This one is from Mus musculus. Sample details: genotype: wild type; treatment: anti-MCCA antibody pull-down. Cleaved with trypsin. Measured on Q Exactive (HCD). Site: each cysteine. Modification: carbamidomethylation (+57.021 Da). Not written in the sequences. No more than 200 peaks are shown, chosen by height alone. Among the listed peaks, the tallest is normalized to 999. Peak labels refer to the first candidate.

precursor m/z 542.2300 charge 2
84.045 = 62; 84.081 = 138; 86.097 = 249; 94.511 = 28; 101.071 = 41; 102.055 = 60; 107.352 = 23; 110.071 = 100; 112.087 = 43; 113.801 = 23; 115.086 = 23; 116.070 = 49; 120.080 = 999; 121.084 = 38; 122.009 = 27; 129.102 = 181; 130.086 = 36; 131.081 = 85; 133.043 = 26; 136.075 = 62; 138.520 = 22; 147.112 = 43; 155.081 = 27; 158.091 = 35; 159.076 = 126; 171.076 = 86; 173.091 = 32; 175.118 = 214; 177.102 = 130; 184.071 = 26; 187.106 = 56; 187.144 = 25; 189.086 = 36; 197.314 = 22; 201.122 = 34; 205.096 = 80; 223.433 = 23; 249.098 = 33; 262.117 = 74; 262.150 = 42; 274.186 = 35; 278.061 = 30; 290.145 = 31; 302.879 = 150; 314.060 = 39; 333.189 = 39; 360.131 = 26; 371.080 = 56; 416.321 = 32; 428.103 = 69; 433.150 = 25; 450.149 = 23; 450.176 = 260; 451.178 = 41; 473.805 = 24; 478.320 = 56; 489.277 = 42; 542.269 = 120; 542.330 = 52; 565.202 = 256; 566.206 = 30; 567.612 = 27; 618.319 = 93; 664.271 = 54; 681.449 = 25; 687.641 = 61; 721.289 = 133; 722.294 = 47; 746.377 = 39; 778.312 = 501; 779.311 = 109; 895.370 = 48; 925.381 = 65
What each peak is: 175.118: y(1) | 290.145: y(2) | 450.176: y(3) | 565.202: y(4) | 664.271: y(5) | 721.289: y(6) | 778.312: y(7) | 925.381: y(8) | 159.076: b(2) | 158.091: y(1)-NH3 | 433.150: y(3)-NH3 | 131.081: a(2) | 177.102: int(GF-CO) | 205.096: int(GF) | 262.117: int(GFG) | 112.087: imm. R-NH3 | 120.080: imm. F | 133.043: imm. C(cam) | 121.084: imm. F 13C | 451.178: y(3) 13C | 566.206: y(4) 13C | 722.294: y(6) 13C | 779.311: y(7) 13C
What it could be:
#1 TGFGGVN[Deamidated]CDR - 99%
PTMs: deamidation on N7
Chemical formula: C43H66N14O17S
Species: Mus musculus
Measured neutral mass: 1082.445 Da
Residues the ladder does not order: T1-G2